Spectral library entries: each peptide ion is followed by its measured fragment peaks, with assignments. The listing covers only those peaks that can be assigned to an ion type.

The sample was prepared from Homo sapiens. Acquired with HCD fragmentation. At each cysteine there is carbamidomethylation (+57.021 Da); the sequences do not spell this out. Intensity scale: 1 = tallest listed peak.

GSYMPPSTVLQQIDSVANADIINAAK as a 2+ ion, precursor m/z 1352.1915
101.071	0.06 <immonium Q>
129.103	0.06 <y1-H2O>
136.076	0.23 <immonium Y>
200.139	0.04 <y2-H2O>
282.145	0.05 <int(PPS)>
290.115	0.31 <b3-H2O>
308.124	0.23 <b3>
403.231	0.25 <y4>
482.261	0.17 <int(PPSTV)>
516.314	0.15 <y5>
595.346	0.08 <int(PPSTVL)>
629.398	0.17 <y6>
744.423	0.06 <y7>
815.463	0.04 <y8>
920.417	0.05 <b9>
929.505	0.14 <y9>
1000.540	0.27 <y10>
1033.505	0.04 <b10>
1124.110	0.06 <y22-H2O(2+)>
1124.602	0.13 <y22-NH3(2+)>
1133.108	1.00 <y22(2+)>
1161.564	0.04 <b11>
1186.642	0.13 <y12>
1301.670	0.16 <y13>
1525.789	0.05 <y15-NH3>
1542.823	0.05 <y15>
1783.964	0.07 <y17>
Probability correct: 0.99

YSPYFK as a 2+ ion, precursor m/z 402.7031
120.082	0.03 <immonium F>
129.103	0.11 <y1-H2O>
130.087	0.05 <y1-NH3>
136.077	1.00 <immonium Y>
147.114	0.07 <y1>
223.110	0.82 <a2>
233.130	0.07 <int(PY-CO)>
251.105	0.39 <b2>
261.125	0.18 <int(PY)>
276.173	0.06 <y2-H2O>
294.184	0.31 <y2>
330.146	0.02 <b3-H2O>
408.194	0.09 <int(PYF)>
457.247	0.10 <y3>
554.302	0.96 <y4>
623.322	0.03 <y5-H2O>
641.336	0.17 <y5>
Probability correct: 0.99

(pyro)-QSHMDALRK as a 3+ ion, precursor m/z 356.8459
110.071	0.59 <immonium H>
129.102	0.07 <y1-H2O>
130.086	0.11 <y1-NH3>
147.113	0.09 <y1>
171.076	0.09 <a2>
199.071	0.05 <b2>
208.652	0.08 <y3(2+)>
225.098	0.10 <int(SH)>
244.171	0.95 <y4(2+)>
247.074	0.07 <int(MD)>
286.186	0.18 <y2-NH3>
290.825	0.17 <y7(3+)>
291.602	0.10 <b5(2+)>
301.684	0.07 <y5(2+)>
303.213	0.45 <y2>
308.135	0.32 <a3>
318.117	0.20 <b3-H2O>
319.835	0.06 <y8(3+)>
336.129	0.85 <b3>
341.229	0.07 <int(ALR)>
350.842	0.19 <prec-H2O(3+)>
367.203	0.25 <y6(2+)>
384.132	0.11 <int(HMD)>
398.285	0.06 <y3-H2O>
399.271	0.10 <y3-NH3>
416.297	0.64 <y3>
435.733	0.15 <y7(2+)>
439.172	0.12 <a4>
456.258	0.06 <int(DALR)>
461.711	0.10 <b8(2+)>
467.170	0.20 <b4>
470.308	0.07 <y4-NH3>
471.162	0.06 <int(SHMD)>
487.335	0.34 <y4>
564.186	0.08 <b5-H2O>
582.196	1.00 <b5>
602.361	0.41 <y5>
653.236	0.17 <b6>
733.402	0.10 <y6>
Probability correct: 0.99